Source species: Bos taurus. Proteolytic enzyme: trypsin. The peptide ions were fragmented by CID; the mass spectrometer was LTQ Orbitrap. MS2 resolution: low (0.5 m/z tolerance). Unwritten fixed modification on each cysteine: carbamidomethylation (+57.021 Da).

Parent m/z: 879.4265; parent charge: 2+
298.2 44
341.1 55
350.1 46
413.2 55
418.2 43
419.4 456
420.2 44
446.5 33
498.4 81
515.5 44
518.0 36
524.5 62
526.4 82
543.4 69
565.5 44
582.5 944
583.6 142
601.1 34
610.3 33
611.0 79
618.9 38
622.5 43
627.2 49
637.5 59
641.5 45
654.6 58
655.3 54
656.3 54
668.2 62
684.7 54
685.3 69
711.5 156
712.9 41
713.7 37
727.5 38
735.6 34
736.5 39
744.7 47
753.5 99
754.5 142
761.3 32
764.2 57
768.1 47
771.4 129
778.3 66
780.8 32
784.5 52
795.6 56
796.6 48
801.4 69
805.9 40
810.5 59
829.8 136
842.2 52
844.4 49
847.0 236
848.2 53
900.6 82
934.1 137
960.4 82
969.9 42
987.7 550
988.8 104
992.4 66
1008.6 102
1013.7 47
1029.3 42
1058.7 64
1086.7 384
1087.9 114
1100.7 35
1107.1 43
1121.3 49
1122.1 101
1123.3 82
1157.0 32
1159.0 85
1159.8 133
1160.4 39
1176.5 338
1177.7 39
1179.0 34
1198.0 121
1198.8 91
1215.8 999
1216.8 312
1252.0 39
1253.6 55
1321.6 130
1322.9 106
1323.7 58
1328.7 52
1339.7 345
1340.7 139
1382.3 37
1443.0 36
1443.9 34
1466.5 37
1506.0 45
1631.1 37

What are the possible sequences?
SDLNIEVEFEYPFR (confident, 99%)

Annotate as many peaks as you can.
y3 at 419.4; y4 at 582.5; y5 at 711.5; y7 at 987.7; y8 at 1086.7; y9 at 1215.8; y10 at 1328.7; b5 at 543.4; b7 at 771.4; b8 at 900.6; b10 at 1176.5; b11 at 1339.7; y4-NH3 at 565.5; b3-H2O at 298.2; b4-NH3 at 413.2; b5-NH3 at 526.4; b6-H2O at 654.6; b7-H2O at 753.5; b7-NH3 at 754.5; b10-NH3 at 1159.8; b11-H2O at 1321.6; b11-NH3 at 1322.9; a5 at 515.5; y3 isotope at 420.2; y4 isotope at 583.6; y7 isotope at 988.8; y8 isotope at 1087.9; y9 isotope at 1216.8; b11-NH3 isotope at 1323.7; b11 isotope at 1340.7

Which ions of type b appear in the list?
b5, b7, b8, b10 and b11.

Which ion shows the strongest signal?
The peak at m/z 1215.8 is y9: the last 9 residues (EVEFEYPFR), charge 1+.

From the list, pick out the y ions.
y3, y4, y5, y7, y8, y9 and y10.

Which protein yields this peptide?
Synaptophysin (SYP, P20488), residues 63 to 76.